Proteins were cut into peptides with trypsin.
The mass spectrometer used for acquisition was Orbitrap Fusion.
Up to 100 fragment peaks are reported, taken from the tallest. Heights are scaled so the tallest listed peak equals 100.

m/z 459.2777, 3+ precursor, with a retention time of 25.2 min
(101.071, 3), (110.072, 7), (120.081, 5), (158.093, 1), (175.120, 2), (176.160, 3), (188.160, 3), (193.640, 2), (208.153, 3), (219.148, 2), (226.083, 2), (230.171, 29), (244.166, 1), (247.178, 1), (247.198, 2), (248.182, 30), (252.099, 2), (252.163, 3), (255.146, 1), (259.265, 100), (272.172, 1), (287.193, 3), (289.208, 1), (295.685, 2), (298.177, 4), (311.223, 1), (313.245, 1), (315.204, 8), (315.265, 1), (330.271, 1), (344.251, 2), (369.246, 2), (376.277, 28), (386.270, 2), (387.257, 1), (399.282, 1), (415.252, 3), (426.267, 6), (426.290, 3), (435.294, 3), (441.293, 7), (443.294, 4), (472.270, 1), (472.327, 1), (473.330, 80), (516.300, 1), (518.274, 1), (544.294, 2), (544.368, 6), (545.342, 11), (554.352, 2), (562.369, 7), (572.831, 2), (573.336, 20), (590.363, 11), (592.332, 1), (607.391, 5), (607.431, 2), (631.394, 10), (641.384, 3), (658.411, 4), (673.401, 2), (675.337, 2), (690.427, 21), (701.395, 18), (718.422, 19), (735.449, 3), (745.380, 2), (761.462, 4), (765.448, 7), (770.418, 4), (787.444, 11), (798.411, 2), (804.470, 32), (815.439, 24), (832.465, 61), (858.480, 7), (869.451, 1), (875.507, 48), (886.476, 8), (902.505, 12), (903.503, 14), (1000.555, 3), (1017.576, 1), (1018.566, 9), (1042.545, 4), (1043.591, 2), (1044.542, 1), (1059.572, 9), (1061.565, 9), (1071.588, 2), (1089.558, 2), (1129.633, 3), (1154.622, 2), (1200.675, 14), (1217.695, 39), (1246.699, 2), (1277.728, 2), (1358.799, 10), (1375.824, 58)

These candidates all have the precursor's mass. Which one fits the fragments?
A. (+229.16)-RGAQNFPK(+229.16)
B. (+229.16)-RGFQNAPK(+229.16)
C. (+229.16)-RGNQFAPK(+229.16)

It is B, (+229.16)-RGFQNAPK(+229.16). Ion matches (b and y): 7 for A, 13 for B and 9 for C.

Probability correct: 99%
Annotation: 473.330 is y2, 832.465 is b5, 1375.824 is prec, 875.507 is a6, 804.470 is a5, 230.171 is intact tag, 376.277 is y1, 815.439 is b5-NH3, 690.427 is a4, 573.336 is b3-NH3, 718.422 is b4, 701.395 is b4-NH3, 903.503 is b6, 590.363 is b3, 886.476 is b6-NH3, 562.369 is a3, 544.368 is y3, 426.267 is b2-NH3, 120.081 is Imm-F, 658.411 is y4, 443.294 is b2, 1000.555 is b7, 641.384 is y4-NH3, 101.071 is Imm-Q, 295.685 is b3(2+), 386.270 is b1, 193.640 is b1(2+)